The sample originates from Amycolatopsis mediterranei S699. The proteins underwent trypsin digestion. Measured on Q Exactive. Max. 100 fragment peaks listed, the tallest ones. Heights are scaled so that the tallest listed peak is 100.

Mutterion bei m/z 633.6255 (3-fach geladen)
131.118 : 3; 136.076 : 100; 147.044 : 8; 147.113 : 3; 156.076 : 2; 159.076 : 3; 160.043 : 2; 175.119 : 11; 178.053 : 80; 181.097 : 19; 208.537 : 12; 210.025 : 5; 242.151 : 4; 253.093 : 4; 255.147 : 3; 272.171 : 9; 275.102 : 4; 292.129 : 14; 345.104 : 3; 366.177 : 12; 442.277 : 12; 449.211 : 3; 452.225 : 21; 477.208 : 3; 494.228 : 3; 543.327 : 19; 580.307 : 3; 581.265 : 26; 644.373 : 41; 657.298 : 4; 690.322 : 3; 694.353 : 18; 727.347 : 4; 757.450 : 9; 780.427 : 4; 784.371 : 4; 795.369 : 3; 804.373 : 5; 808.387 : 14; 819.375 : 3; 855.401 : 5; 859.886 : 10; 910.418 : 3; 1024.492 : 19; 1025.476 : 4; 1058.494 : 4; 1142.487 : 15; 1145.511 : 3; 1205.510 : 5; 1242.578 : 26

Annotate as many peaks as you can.
136.08 (immonium Y); 1242.58 (y10); 581.27 (y4); 452.23 (y3); 694.35 (y5); 292.13 (b2); 808.39 (y6); 366.18 (LDH internal); 175.12 (y1); 859.89 (y14-NH3 2+); 1205.51 (b10); 804.37 (y13 2+); 253.09 (DH internal); 275.10 (b2-NH3); 657.30 (b5); 1058.49 (y8); 242.15 (QL internal); 1145.51 (y9); 795.37 (y13-H2O 2+); 910.42 (b8-H2O); 690.32 (y11 2+)

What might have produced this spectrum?
YQLDHPSSYNLEYNR [0.99]

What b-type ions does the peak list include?
b2, b5 and b10.